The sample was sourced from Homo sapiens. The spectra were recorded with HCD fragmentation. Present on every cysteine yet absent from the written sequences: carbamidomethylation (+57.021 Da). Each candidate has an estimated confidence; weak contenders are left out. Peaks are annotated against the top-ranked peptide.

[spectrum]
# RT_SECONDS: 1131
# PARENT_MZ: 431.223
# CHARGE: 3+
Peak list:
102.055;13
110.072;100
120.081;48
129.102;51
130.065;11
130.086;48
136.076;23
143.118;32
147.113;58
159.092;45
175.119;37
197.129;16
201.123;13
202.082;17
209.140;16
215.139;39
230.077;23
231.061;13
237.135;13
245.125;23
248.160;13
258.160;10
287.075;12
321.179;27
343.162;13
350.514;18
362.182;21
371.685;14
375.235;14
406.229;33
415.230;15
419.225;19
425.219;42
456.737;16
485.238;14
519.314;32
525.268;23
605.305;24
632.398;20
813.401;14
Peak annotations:
* 102.055 = a1
* 110.072 = H immonium
* 129.102 = y1-H2O
* 130.086 = y1-NH3
* 147.113 = y1
* 159.092 = W immonium
* 201.123 = y2-NH3
* 202.082 = internal NS
* 209.140 = internal HV-CO
* 215.139 = a2
* 237.135 = internal HV
* 350.514 = y9+++
* 362.182 = b3-H2O
* 371.685 = y6++
* 419.225 = y4
* 425.219 = precursor-H2O+++
* 456.737 = y8++
* 485.238 = b8-H2O++
* 525.268 = y9++
* 605.305 = y5
* 813.401 = y7
Sequence: ELHVAHWNSAK
Conf.: near certain, 99%
Other contenders: none
Modified residues: none
Elemental formula: C58H86N18O16
Matched intensity: 60%
From protein: Carbonic anhydrase 1 (CA1, P00915)
Position in protein: 118-128
Taxon: Homo sapiens
Order not shown by the fragments: E1-L2, N8-A10